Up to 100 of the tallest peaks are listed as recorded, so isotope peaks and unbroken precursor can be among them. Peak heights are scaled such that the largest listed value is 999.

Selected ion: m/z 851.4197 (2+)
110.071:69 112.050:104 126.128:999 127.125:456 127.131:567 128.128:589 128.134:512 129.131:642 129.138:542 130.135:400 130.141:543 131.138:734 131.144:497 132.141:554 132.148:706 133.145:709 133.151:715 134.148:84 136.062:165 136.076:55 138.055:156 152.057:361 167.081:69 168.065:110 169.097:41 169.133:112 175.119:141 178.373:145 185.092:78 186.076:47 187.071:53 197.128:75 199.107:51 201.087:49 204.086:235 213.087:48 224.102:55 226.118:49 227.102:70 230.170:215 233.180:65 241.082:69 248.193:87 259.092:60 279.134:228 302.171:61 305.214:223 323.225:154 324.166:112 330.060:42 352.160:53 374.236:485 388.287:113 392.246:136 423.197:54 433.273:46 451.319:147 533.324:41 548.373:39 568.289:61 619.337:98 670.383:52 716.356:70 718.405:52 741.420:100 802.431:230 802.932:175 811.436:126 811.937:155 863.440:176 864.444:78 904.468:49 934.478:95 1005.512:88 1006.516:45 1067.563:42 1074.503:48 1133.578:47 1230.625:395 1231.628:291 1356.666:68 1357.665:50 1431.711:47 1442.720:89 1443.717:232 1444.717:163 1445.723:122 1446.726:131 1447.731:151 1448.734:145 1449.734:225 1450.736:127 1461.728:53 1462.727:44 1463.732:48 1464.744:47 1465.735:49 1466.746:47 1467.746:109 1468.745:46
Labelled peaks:
279.134 y2+
863.440 y7+
934.478 y8+
1005.512 y9+
1133.578 y10+
1230.625 y11+
670.383 b4-H3PO4+
741.420 b5-H3PO4+
802.431 parent-H3PO4++
136.076 imm(Y)
305.214 intact tag
126.128 reporter ion
127.125 reporter ion
127.131 reporter ion
128.128 reporter ion
128.134 reporter ion
129.131 reporter ion
129.138 reporter ion
130.135 reporter ion
130.141 reporter ion
131.138 reporter ion
131.144 reporter ion
132.141 reporter ion
132.148 reporter ion
133.145 reporter ion
133.151 reporter ion
134.148 reporter ion
802.932 parent-H3PO4++ isotope
864.444 y7+ isotope
1006.516 y9+ isotope
1231.628 y11+ isotope
Peptide: [+304.2071]-S[+79.9663]PQAAPSRPFPY [0.99]
Modified residues: a TMTpro tag on the N-terminus and phosphorylation on S1
Monoisotopic mass: 1700.8248 Da
Precursor neutral mass: 1700.825 Da
Termini: one end was not made by the enzyme

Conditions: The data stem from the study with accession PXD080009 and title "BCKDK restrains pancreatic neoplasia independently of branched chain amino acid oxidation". This sample is of Mus musculus origin. Cleavage enzyme: trypsin. Mass spectrometer Orbitrap Fusion Lumos, fragmentation HCD.